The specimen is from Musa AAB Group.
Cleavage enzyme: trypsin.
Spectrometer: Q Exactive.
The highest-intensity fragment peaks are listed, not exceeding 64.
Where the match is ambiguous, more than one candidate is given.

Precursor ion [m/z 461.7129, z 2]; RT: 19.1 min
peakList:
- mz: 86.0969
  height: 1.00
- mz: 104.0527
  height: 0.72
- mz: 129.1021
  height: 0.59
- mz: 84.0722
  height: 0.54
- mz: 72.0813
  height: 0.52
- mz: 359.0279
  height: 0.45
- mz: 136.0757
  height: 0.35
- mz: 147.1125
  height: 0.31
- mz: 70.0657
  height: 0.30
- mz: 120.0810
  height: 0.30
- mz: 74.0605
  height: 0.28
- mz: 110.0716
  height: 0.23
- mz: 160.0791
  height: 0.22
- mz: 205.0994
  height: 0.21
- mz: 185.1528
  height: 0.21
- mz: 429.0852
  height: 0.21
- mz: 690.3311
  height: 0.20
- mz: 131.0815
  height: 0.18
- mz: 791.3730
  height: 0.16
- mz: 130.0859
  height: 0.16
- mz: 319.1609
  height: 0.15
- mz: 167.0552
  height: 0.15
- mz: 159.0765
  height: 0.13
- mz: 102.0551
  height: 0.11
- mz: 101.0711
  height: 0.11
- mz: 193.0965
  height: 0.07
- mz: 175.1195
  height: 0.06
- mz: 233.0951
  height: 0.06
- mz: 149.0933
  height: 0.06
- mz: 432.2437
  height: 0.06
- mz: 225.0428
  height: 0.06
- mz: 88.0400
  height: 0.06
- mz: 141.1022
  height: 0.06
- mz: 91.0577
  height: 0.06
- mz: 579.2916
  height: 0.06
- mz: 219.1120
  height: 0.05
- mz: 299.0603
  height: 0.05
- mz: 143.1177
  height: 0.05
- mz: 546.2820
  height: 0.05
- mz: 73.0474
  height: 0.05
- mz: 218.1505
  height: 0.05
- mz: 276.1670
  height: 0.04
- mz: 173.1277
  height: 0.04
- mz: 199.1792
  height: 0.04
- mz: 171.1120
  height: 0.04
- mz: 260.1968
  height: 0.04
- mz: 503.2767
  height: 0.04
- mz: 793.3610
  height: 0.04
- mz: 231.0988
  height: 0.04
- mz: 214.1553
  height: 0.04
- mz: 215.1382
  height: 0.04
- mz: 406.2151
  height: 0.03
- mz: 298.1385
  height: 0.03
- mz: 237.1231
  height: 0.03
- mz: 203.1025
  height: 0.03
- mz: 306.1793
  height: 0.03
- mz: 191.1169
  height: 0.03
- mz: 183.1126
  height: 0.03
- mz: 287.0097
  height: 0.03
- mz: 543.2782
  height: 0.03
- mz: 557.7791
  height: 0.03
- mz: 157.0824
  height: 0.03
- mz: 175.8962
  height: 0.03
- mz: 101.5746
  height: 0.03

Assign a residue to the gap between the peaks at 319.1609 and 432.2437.
The distance between the peaks is 113.0828, which fits the residue mass of leucine or isoleucine (L/I), 113.0841.

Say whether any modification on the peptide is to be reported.
Nope.

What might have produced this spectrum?
MTEEIGDK
Estimated probability: 98%
Could also be: none in contention

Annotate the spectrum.
74.0605 (immonium T), 86.0969 (immonium L/I), 88.0400 (immonium D), 102.0551 (immonium E), 104.0527 (immonium M), 129.1021 (y1-H2O), 130.0859 (y1-NH3), 147.1125 (y1), 205.0994 (a2), 233.0951 (b2), 319.1609 (y3), 432.2437 (y4), 543.2782 (y5-H2O), 690.3311 (y6), 791.3730 (y7)